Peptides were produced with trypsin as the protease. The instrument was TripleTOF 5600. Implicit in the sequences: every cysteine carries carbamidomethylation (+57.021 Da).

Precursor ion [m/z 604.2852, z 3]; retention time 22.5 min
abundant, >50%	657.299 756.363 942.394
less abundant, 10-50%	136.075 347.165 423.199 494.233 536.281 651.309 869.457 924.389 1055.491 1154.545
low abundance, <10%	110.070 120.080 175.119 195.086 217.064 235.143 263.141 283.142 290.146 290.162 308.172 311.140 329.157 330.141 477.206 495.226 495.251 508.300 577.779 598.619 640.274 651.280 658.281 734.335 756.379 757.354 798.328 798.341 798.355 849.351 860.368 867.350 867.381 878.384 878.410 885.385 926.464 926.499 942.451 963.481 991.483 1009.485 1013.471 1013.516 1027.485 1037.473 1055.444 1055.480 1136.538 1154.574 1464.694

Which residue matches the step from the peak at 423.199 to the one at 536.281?
The step is 113.082; leucine or isoleucine (L/I) has residue mass 113.084 and matches it.

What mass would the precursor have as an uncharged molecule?
1809.834 Da = 3 × (m/z − 1.00728).

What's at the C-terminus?
R = arginine.

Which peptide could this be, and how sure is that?
HGLDLDM(ox)SGLVYFGDR
P(correct): 99%

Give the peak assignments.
{"110.070": "imm H", "120.080": "imm F", "136.075": "imm Y", "175.119": "y_1", "195.086": "b_2", "235.143": "int. VY-CO", "263.141": "int. VY", "283.142": "int. YF-CO", "290.146": "y_2", "290.162": "b_3-H2O", "308.172": "b_3", "311.140": "int. YF", "329.157": "y_5++", "330.141": "y_3-NH3", "347.165": "y_3", "423.199": "b_4", "477.206": "y_4-NH3", "494.233": "y_4", "536.281": "b_5", "577.779": "b_11++", "598.619": "prec-NH3+++", "640.274": "y_5-NH3", "651.309": "b_6", "657.299": "y_5", "756.363": "y_6", "798.341": "b_7", "867.381": "b_8-H2O", "869.457": "y_7", "885.385": "b_8", "924.389": "b_9-H2O", "926.464": "y_8", "942.394": "b_9", "991.483": "b_10-CH4SO", "1013.516": "y_9", "1027.485": "a_10", "1037.473": "b_10-H2O", "1055.480": "b_10", "1136.538": "b_11-H2O", "1154.545": "b_11", "1464.694": "b_13"}

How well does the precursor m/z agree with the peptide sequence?
-1.0 ppm, based on a calculated m/z of 604.2858.

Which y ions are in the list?
y1, y2, y3, y4, y5, y6, y7, y8 and y9.